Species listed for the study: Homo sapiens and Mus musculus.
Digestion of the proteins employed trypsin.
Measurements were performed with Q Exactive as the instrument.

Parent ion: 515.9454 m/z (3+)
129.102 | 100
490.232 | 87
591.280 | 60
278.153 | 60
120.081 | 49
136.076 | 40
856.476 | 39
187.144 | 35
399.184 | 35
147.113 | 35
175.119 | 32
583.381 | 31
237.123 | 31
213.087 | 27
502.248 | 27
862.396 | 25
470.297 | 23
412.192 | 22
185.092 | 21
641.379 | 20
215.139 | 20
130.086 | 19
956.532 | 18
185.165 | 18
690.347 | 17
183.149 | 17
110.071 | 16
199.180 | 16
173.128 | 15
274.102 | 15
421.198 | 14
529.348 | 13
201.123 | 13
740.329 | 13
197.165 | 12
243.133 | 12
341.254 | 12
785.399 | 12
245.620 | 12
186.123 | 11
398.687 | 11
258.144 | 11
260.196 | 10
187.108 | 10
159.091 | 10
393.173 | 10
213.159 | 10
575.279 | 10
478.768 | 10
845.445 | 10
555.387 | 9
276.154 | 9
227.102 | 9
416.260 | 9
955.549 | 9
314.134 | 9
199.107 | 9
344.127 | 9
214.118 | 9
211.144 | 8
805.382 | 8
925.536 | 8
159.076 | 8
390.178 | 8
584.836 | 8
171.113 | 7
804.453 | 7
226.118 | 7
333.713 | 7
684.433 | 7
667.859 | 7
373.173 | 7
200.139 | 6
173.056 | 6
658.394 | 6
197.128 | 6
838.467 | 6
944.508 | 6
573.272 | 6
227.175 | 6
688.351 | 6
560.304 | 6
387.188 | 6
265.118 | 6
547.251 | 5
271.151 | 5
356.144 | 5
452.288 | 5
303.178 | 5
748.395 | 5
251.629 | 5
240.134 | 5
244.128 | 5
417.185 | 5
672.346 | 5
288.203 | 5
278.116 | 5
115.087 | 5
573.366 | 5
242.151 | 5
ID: KVIELTGDVTPDMK [0.99]
Chemical formula: C67H116N16O23S
Precursor error: +1.5 ppm
Intensity explained: 41%
Bond coverage: 10 of 13
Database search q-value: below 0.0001
Neutral mass: 1544.814 Da
Residues the ladder does not order: K1-I3, P11-D12
Fragment ions: y1-H2O 129.102, y1-NH3 130.086, y1 147.113, b2-NH3 211.144, y4²⁺ 245.620, int TGD 274.102, y2 278.153, int TPD 314.134, b6-H2O²⁺ 333.713, b3 341.254, int PDM 344.127, int TGDV 373.173, int LTGD 387.188, b4-H2O 452.288, b4 470.297, y4 490.232, a5 555.387, y5-H2O 573.272, b5 583.381, y5 591.280, b6 684.433, y6 690.347, y7 805.382, b8-H2O 838.467, b8 856.476, y8 862.396, b9 955.549